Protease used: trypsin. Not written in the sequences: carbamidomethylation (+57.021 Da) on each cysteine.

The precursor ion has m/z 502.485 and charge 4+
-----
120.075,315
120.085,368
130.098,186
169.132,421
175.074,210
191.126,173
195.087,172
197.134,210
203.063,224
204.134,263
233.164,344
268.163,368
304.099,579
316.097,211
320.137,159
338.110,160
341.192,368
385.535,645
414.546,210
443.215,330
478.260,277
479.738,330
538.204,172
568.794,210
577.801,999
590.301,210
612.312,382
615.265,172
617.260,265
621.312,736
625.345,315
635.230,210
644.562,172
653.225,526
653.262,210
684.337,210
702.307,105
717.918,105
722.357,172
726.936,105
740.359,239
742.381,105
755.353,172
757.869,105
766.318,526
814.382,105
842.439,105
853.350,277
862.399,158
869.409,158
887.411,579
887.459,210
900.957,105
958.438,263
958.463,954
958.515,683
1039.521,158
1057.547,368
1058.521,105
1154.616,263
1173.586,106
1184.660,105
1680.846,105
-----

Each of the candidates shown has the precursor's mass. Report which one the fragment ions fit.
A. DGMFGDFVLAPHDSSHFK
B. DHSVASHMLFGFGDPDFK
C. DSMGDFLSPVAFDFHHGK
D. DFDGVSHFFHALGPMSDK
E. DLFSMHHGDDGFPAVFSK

Final answer: C, DSMGDFLSPVAFDFHHGK.

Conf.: almost certain, 99%
Matched peaks:
- immonium F, 120.085
- a2, 175.074
- b2, 203.063
- y2, 204.134
- internal MGD, 304.099
- b3-H2O, 316.097
- y3, 341.192
- y10 3+, 385.535
- y11 3+, 414.546
- y4, 478.260
- y8 2+, 479.738
- y10-H2O 2+, 568.794
- y10 2+, 577.801
- y11-H2O 2+, 612.312
- y11 2+, 621.312
- b6-H2O, 635.230
- b6, 653.225
- y6-H2O, 722.357
- y6, 740.359
- y13-H2O 2+, 742.381
- b7, 766.318
- b8, 853.350
- y7-H2O, 869.409
- y7, 887.411
- y8, 958.463
- y9-H2O, 1039.521
- y9, 1057.547